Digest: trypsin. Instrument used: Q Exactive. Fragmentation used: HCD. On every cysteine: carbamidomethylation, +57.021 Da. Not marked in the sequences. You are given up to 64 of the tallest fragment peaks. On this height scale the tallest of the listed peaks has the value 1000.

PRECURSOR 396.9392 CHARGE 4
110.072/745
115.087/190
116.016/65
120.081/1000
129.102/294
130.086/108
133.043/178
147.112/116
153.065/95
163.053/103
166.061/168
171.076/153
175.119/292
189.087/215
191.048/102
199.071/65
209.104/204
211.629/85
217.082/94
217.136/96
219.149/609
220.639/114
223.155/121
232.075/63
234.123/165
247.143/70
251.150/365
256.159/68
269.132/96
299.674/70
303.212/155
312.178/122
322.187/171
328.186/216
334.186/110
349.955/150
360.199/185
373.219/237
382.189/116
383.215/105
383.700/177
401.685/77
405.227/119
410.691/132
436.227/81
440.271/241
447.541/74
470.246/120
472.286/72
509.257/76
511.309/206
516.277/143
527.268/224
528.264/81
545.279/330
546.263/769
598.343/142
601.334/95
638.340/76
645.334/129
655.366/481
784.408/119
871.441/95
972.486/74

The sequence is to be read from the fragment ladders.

The precursor is at m/z 396.9392, its charge is 4+, and its neutral mass is 1583.728 Da.

Reading the y ions from the C-terminus, with water plus a proton (19.018) as the start:
y1 147.112: +128.094 = K
y2 303.212: +156.100 = R
y3 440.271: +137.059 = H
y4 511.309: +71.038 = A
y5 598.343: +87.034 = S
y6 655.366: +57.023 = G
y7 784.408: +129.042 = E
y8 871.441: +87.033 = S
y9 972.486: +101.045 = T
Subtract the last y ion from the whole peptide (MH+): 612.25 = residues left unassigned

That gives [612.25]TSEGSAHRK; these steps do not settle the rest.

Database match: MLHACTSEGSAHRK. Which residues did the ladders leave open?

- MLHAC[+57.0215]: calculated 612.251, observed 612.25
Peptide mass: 1583.730 Da (calculated).

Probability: 0.99
Fragment ions: y1 at 147.112, y2 at 303.212, y3 at 440.271, y3^2+ at 220.639, y4 at 511.309, y4^2+ at 256.159, y5 at 598.343, y5^2+ at 299.674, y6 at 655.366, y6^2+ at 328.186, y7 at 784.408, y8 at 871.441, y8^2+ at 436.227, y9 at 972.486, y12^3+ at 447.541, b3 at 382.189, y1-18 at 129.102, y1-17 at 130.086, y6-17 at 638.340, y7-18^2+ at 383.700, a2 at 217.136, internal-LHA at 322.187, Imm-H at 110.072, Imm-C(cam) at 133.043